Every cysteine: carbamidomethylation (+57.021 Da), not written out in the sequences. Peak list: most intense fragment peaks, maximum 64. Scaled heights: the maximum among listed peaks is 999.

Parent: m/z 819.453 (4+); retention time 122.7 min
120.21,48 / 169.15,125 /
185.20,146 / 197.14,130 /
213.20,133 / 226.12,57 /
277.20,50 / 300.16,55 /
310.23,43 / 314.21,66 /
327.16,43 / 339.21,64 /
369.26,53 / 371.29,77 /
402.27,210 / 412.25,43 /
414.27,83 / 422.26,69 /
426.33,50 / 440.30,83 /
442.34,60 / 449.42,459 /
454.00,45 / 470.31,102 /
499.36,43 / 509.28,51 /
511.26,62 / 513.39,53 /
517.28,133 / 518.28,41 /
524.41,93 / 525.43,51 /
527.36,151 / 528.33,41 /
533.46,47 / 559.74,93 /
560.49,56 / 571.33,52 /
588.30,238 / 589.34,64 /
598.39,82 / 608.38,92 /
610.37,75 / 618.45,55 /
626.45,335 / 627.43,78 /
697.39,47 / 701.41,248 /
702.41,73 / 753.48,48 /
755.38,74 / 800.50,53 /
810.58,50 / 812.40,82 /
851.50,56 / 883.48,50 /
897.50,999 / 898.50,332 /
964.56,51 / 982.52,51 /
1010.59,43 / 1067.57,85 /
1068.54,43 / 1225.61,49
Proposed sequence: IVTGVGVPQITAVSDAVEALEGTGIPVIADGGIR, probability 99%
Mods: none
Elemental formula: C144H244N38O48
Explained intensity: 69%
Bonds covered: 17 of 33
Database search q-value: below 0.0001
Measured neutral mass: 3273.783 Da
Fragment matches:
185.20  a2
213.20  b2
314.21  b3
371.29  b4
402.27  y4
442.34  a5
449.42  y9^2+
470.31  b5
509.28  b6-H2O
517.28  y5
518.28  y5 iso1
527.36  b6
528.33  b6 iso1
571.33  y6-NH3
588.30  y6
589.34  y6 iso1
598.39  a7
608.38  b7-H2O
626.45  b7
627.43  b7 iso1
701.41  y7
702.41  y7 iso1
800.50  y8
851.50  b9
897.50  y9
898.50  y9 iso1
964.56  b10
1010.59  y10
1067.57  y11
1068.54  y11 iso1
1225.61  y13

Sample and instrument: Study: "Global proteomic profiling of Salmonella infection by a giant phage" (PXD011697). Taxonomy: Salmonella phage SPN3US. Experimental condition: material: cells; medium: M9CA medium with glucose. Proteins were proteolysed with trypsin. The instrument in this experiment was Orbitrap Fusion Lumos. Expect fragment mass errors of up to 0.5 m/z.